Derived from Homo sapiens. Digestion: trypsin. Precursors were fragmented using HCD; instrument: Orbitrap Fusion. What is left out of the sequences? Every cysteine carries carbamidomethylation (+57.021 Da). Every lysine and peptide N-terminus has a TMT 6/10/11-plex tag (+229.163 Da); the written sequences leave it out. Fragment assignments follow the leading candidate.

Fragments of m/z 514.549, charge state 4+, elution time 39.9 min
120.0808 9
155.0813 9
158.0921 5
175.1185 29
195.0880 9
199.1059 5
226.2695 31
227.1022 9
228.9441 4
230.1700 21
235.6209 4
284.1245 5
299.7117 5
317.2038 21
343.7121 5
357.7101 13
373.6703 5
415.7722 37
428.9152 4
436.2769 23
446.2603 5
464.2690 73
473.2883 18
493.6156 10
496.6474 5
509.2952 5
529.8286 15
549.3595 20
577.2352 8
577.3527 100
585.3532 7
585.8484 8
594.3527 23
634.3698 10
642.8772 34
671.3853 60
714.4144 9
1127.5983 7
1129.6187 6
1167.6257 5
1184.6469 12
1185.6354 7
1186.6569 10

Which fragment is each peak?
577.35 is b3; 464.27 is b2; 671.39 is y10++; 415.77 is y5++; 642.88 is y9++; 175.12 is y1; 594.35 is y8++; 436.28 is a2; 317.20 is b1; 230.17 is cleaved tag; 549.36 is a3; 473.29 is y4; 529.83 is y7++; 357.71 is b4++; 634.37 is y9-NH3++; 493.62 is y11+++; 120.08 is immonium F; 227.10 is internal-PE; 155.08 is internal-GP; 195.09 is internal-HG; 714.41 is b4; 585.35 is y8-H2O++; 199.11 is internal-PE-CO; 446.26 is b2-H2O; 158.09 is y1-NH3; 284.12 is internal-GPE; 428.92 is y9+++

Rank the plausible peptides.
SFLHGPELDKGQLR
Confidence: 99%

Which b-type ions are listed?
b1, b2, b3 and b4.

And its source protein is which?
CD70 antigen (CD70, P32970), residues 84 to 97.

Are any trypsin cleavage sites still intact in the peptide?
1 in total, after K10.